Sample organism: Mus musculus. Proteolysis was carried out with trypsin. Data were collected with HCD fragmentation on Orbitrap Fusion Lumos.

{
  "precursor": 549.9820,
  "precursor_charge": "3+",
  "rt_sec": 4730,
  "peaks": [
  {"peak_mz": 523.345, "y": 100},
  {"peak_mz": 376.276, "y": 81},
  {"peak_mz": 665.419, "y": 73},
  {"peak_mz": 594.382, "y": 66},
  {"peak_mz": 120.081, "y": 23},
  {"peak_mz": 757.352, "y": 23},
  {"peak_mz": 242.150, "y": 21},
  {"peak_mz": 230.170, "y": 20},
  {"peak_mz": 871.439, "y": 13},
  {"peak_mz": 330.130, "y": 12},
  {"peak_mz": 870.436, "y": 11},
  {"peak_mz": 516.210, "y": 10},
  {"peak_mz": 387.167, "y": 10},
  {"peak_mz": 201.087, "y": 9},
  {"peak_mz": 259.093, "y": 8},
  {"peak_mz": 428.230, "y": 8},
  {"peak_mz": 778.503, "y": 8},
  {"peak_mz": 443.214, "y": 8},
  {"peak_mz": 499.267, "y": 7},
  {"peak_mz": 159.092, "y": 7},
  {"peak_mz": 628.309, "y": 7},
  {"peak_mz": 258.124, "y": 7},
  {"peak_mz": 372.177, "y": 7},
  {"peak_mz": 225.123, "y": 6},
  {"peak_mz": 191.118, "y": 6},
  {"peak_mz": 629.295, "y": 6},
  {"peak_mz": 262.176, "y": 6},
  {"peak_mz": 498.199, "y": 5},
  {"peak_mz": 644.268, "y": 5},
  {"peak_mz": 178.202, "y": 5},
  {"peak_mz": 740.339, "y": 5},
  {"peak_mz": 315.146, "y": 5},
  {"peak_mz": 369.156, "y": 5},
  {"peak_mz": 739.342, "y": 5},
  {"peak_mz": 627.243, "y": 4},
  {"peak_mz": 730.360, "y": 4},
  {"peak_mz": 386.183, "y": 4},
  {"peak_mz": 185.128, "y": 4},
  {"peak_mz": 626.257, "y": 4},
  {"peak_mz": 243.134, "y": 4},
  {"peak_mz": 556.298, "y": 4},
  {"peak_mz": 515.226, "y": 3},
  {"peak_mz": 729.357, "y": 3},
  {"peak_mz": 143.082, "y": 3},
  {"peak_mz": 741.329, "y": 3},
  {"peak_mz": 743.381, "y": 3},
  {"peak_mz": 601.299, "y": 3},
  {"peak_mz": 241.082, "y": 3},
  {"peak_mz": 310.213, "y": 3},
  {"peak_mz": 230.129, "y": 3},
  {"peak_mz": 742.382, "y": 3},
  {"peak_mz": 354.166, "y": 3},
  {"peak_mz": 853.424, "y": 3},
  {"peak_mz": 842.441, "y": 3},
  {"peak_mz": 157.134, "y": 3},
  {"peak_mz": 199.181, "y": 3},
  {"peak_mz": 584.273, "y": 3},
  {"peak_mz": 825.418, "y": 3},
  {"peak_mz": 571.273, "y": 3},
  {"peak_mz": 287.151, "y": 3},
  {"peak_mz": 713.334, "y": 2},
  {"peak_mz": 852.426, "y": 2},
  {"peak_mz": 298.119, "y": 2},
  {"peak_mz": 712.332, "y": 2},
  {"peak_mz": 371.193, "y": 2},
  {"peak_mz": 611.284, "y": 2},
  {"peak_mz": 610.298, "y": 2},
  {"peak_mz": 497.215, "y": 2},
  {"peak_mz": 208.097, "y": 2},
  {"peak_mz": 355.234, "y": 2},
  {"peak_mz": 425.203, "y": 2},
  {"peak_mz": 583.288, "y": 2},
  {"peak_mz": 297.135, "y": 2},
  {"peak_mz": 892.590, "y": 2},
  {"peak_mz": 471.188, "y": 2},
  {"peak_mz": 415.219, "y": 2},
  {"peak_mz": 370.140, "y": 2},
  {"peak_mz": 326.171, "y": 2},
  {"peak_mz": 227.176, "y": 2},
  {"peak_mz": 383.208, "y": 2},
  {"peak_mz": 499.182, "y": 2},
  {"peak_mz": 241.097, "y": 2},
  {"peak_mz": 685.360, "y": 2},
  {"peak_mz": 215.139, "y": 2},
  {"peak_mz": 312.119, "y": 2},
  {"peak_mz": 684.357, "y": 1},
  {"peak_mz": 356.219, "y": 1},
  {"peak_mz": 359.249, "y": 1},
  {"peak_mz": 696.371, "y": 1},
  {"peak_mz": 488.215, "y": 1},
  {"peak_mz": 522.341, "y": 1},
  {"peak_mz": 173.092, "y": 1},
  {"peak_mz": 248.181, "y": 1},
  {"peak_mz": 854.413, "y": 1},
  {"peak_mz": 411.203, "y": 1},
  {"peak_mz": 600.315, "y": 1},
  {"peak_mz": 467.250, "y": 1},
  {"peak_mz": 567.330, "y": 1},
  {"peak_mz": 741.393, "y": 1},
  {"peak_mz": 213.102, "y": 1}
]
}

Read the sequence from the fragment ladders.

The precursor, m/z 549.9820 with charge state 3+, has neutral mass 1646.924 Da.

Reading from the C-terminal end, the y series starts at water plus a proton (19.018):
y1 376.276: +357.258 = K(+229.16)
y2 523.345: +147.069 = F
y3 594.382: +71.037 = A
y4 665.419: +71.037 = A
y5 778.503: +113.084 = L/I
How far from the last y ion to MH+? 869.43 = a gap that this step does not resolve

b ions read from the N-terminal end; the starting point is a proton (1.007):
b2 242.150: +241.143 = maybe L/I + Q; order not shown
b3 428.230: +186.080 = W
b4 499.267: +71.037 = A
b5 628.309: +129.042 = E
b6 757.352: +129.043 = E
b7 870.436: +113.084 = L/I

That gives [241.143 Da]WAEELLAAFK[+229.1629]; these steps do not settle the rest. I and L are not distinguished.

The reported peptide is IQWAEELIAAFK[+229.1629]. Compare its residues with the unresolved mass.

IQ weighs 241.143, for the gap of 241.143.
The whole peptide comes to 1646.923 Da, against 1646.924 measured.

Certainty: 99%
Identified fragments: 120.08 F immonium | 143.08 internal AA | 157.13 internal IA-28 | 159.09 W immonium | 173.09 internal AE-28 | 185.13 internal IA | 199.18 internal LI-28 | 201.09 internal AE | 215.14 internal EL-28 | 225.12 b(2)-17 | 227.18 internal LI | 230.13 internal WA-28 | 230.17 tag ion | 241.08 internal EE-18 | 242.15 b(2) | 243.13 internal EL | 258.12 internal WA | 259.09 internal EE | 262.18 y(2)^2 | 287.15 internal QW-28 | 312.12 internal AEE-18 | 315.15 internal QW | 330.13 internal AEE | 354.17 internal EEL-18 | 356.22 internal ELI | 359.25 y(1)-17 | 369.16 internal WAE-18 | 372.18 internal EEL | 376.28 y(1) | 386.18 internal QWA | 387.17 internal WAE | 411.20 b(3)-17 | 428.23 b(3) | 443.21 internal AEEL | 499.27 b(4) | 515.23 internal QWAE | 516.21 internal WAEE | 523.35 y(2) | 594.38 y(3) | 600.32 a(5) | 610.30 b(5)-18 | 611.28 b(5)-17 | 628.31 b(5) | 665.42 y(4) | 729.36 a(6) | 739.34 b(6)-18 | 757.35 b(6) | 778.50 y(5) | 842.44 a(7) | 852.43 b(7)-18 | 870.44 b(7)